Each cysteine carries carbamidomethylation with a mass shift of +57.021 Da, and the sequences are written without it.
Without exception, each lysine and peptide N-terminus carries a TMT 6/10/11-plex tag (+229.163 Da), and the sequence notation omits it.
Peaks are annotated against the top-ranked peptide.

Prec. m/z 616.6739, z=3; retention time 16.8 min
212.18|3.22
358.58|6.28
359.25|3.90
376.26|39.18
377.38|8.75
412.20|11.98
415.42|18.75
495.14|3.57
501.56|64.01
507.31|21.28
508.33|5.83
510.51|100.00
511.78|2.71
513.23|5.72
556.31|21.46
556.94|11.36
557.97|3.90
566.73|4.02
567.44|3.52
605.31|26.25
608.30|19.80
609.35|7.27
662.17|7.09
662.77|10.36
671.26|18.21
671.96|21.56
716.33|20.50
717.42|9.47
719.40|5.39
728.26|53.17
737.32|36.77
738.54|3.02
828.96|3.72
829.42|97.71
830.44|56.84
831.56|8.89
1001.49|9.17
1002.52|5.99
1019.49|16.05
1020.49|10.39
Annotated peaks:
359.25,y1-NH3
376.26,y1
377.38,y1+i
415.42,b5²⁺
507.31,y2
508.33,y2+i
510.51,y7²⁺
511.78,b7-H2O²⁺
556.31,b8²⁺
566.73,y8²⁺
608.30,y3
609.35,y3+i
662.77,b10-H2O²⁺ or b10-NH3²⁺
671.26,b10²⁺
716.33,b4
717.42,b4+i
719.40,y4-H2O
737.32,y4
829.42,b5
830.44,b5+i
1001.49,y7-H2O
1002.52,y7-H2O+i
1019.49,y7
1020.49,y7+i
Match: TQQEIPNAETMK
How sure: confident, 99%
Mods: only the fixed ones
Chemical formula: C73[13C]8H136N18[15N]2O26S
Theoretical neutral mass: 1846.9864 Da
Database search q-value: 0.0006
Species: Escherichia coli

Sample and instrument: The sample material stems from Escherichia coli. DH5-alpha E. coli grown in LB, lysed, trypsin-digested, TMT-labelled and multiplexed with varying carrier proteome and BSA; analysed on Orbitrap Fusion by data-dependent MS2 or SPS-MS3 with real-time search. Experimental condition: strain: DH5-alpha; material: cell lysate digest; medium: LB broth. Enzyme used for proteolysis: trypsin. Instrument used: Orbitrap Fusion. Fragmentation used: CID. Low-resolution MS/MS; allow 0.5 m/z on fragment masses.